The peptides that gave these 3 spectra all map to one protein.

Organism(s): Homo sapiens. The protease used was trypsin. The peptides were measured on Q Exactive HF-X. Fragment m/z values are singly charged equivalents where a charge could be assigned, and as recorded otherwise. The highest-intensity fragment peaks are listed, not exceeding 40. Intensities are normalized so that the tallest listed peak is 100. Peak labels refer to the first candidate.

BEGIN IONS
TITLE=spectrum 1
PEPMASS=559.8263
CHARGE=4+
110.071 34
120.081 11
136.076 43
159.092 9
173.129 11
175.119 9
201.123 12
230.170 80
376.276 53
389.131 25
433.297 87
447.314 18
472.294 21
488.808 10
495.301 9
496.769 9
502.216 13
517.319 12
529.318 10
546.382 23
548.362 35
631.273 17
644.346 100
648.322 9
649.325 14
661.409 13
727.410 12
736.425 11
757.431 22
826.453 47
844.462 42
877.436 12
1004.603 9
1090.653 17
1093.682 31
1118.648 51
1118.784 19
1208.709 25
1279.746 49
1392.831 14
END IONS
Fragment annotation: b4 at 644.346; intact tag at 230.170; y1 at 376.276; p++ at 1118.648; y8 at 1279.746; b6-H2O at 826.453; b6 at 844.462; y3 at 548.362; y6 at 1093.682; y7 at 1208.709; b5 at 757.431; b2 at 472.294; y2 at 447.314; y9 at 1392.831; internal LS at 201.123; internal LS-CO at 173.129; y5 at 736.425; b3 at 529.318
Best candidate: (+229.16)-LEGDLSLADK(+229.16)GMTAK(+229.16) - confident

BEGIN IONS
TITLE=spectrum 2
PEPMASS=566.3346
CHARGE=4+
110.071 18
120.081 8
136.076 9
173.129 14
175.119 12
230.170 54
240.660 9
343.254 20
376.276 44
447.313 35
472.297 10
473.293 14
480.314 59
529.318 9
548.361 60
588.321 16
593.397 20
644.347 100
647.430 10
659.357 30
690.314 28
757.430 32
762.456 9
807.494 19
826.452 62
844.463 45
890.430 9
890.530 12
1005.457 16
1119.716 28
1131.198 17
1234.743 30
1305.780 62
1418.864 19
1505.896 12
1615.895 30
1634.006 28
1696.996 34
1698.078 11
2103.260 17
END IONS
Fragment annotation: b4 at 644.347; y8 at 1305.780; b6-H2O at 826.452; y3 at 548.361; intact tag at 230.170; b6 at 844.463; y1 at 376.276; y2 at 447.313; b5 at 757.430; y7 at 1234.743; b11 at 1615.895; internal ADK(+229.16)D at 659.357; y6 at 1119.716; b1 at 343.254; y9 at 1418.864; internal DK(+229.16)D at 588.321; internal DK(+229.16) at 473.293; y10 at 1505.896; b2 at 472.297; y4 at 647.430; y5 at 762.456; b3 at 529.318
Best candidate: (+229.16)-LEGDLSLADK(+229.16)DVTAK(+229.16) - confident

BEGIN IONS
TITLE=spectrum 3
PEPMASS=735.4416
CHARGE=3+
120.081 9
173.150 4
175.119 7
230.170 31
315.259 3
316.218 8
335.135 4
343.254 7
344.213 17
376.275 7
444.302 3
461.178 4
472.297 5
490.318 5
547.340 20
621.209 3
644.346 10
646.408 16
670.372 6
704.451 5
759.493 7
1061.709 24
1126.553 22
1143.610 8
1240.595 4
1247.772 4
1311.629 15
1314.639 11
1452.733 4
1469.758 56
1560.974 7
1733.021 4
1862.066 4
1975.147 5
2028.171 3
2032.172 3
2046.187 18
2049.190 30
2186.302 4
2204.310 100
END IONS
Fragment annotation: p at 2204.310; intact tag at 230.170; y6 at 1061.709; y5-NH3++ at 344.213; b4 at 644.346; b9 at 1143.610; y1 at 376.275; y11 at 1560.974; b1 at 343.254; y5 at 704.451; b2 at 472.297; y8 at 1247.772; y14 at 1862.066; y13 at 1733.021; a2 at 444.302; a1 at 315.259
Best candidate: (+229.16)-LEGDLSLADK(+229.16)GVTAK(+229.16) - confident

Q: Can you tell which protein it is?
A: Protein AHNAK2 (AHNAK2, Q8IVF2).